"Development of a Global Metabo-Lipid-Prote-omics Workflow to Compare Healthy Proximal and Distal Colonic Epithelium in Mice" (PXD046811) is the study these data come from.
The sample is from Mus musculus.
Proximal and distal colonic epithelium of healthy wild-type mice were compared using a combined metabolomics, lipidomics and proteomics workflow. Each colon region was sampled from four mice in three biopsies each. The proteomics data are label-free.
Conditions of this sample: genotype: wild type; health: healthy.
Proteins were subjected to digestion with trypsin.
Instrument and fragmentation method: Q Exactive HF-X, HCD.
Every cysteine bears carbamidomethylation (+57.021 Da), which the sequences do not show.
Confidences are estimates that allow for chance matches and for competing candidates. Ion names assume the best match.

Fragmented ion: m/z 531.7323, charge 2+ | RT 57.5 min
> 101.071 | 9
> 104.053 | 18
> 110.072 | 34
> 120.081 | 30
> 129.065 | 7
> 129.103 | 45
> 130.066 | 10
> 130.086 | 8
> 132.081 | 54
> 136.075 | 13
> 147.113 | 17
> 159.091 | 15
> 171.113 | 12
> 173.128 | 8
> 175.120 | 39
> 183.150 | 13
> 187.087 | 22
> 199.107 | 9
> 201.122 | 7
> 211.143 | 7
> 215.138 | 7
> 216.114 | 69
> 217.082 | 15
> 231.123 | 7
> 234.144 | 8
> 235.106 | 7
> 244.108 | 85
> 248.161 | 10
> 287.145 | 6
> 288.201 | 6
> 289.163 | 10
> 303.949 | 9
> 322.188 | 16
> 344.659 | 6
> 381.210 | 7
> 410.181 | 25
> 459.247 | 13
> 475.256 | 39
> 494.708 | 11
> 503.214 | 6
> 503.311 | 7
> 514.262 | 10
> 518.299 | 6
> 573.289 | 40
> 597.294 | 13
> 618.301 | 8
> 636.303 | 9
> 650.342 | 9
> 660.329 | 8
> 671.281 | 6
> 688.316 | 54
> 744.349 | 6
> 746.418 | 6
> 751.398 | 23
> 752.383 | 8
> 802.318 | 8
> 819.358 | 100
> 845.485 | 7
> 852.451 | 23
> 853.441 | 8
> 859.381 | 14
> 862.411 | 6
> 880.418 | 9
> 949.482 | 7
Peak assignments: [(175.120, "y1"), (322.188, "y2"), (459.247, "y3"), (573.289, "y4"), (287.145, "y4++"), (688.316, "y5"), (344.659, "y5++"), (819.358, "y6"), (410.181, "y6++"), (503.214, "y7++"), (244.108, "b2"), (671.281, "y5-NH3"), (494.708, "y7-NH3++"), (216.114, "a2"), (104.053, "immonium M"), (110.072, "immonium H"), (120.081, "immonium F"), (159.091, "immonium W")]
Interpretation: GWMDNHFR, confident, 99%
PTMs: none
Molecular formula: C47H63N15O12S
Explained intensity: 51%
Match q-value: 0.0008
Protein: Apolipoprotein C-III (Apoc3, P33622)
Residues: 61-68
Observed mass: 1061.450 Da
Residues the ladder does not order: none